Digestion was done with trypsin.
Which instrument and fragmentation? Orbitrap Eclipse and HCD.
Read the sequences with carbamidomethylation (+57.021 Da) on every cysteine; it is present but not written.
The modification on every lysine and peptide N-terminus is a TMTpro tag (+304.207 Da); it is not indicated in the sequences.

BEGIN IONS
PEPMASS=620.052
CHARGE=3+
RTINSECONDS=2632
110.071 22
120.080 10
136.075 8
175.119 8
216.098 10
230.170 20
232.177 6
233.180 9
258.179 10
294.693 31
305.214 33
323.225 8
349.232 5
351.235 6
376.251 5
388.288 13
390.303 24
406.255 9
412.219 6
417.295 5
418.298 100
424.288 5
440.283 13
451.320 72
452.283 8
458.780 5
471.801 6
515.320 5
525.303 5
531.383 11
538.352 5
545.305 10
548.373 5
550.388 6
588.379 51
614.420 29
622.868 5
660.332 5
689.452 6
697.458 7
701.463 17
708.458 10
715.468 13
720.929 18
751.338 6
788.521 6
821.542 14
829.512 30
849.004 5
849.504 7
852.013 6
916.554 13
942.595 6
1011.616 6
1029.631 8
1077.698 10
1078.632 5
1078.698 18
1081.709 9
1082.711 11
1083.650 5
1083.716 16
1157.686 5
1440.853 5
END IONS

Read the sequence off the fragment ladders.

With m/z 620.052 and charge 3+, the precursor has a neutral mass of 1857.134 Da.

Stepping through the y ions from the C-terminus, beginning from water plus a proton (19.018):
y1 451.320: +432.302 = K(+304.21)
y2 588.379: +137.059 = H
y3 701.463: +113.084 = L/I
y5 916.554: +215.091 = perhaps N + T, or Q + S (order unknown)
y? 1440.853: +524.299 = an unread stretch
Final y -> MH+: 417.29 = L/I with the terminal +304.21

The b ions, taken from the N-terminus, build up from a proton (1.007):
b1 418.298: +417.291 = L/I with the terminal +304.21
b3 614.420: +196.122 = perhaps P + V (order unknown)
b4 715.468: +101.048 = T
b5 829.512: +114.044 = N
b6 942.595: +113.083 = L/I
b7 1029.631: +87.036 = S
b8 1157.686: +128.055 = Q
From the last b ion to the whole peptide (MH+, less water): 682.44 = an unread stretch

Partial sequence: L<gap 196.122>TNLSQLHK. Read L as L or I.

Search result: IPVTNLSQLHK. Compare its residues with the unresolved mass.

- PV: calculated 196.121, observed 196.122
The peptide's calculated mass is 1857.133 Da.

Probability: 99%
Peak identities: Imm-H = 110.071, internal-TN = 216.098, y2(2+) = 294.693, intact tag = 305.214, y3(2+) = 351.235, a1 = 390.303, internal-PVTN = 412.219, b1 = 418.298, y1 = 451.320, y5(2+) = 458.780, y6(2+) = 515.320, internal-PVTNL = 525.303, y2 = 588.379, b3 = 614.420, y8(2+) = 622.868, b4-H2O = 697.458, y3 = 701.463, b4 = 715.468, y10(2+) = 720.929, b5 = 829.512, y5 = 916.554, b6 = 942.595, b7-H2O = 1011.616, b7 = 1029.631, b8 = 1157.686, y10 = 1440.853